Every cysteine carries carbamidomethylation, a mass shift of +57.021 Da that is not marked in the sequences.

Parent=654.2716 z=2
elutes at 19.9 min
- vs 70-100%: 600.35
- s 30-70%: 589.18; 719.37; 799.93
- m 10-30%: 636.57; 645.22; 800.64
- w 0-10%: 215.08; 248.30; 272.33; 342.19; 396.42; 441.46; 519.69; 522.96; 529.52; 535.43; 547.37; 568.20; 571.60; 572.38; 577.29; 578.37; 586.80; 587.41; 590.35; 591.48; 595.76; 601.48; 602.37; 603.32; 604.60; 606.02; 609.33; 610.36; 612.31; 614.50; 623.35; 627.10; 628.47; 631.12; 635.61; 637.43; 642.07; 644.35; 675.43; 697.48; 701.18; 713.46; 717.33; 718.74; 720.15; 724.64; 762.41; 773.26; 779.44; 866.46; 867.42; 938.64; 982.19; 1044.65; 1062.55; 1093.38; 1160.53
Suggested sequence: SCQNVPSPATCS
Estimated probability: 85%
Monoisotopic mass: 1306.5282 Da | Error: +0.4 ppm | Matched intensity: 31% | Cleavages seen: 2 of 11 | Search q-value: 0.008 | Observed mass: 1306.529 Da
Peak annotations:
ion	m/z
y5	535.43
b5-NH3	572.38
b5	589.18
b5 13C	590.35
p-H2O++	645.22
y7	719.37
b7	773.26

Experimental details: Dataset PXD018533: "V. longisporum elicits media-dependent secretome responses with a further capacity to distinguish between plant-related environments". The sample analysed here came from Verticillium longisporum. Proteolysis: trypsin. Mass spectrometer LTQ Orbitrap Velos, fragmentation CID. Fragment m/z values are accurate only to about 0.5.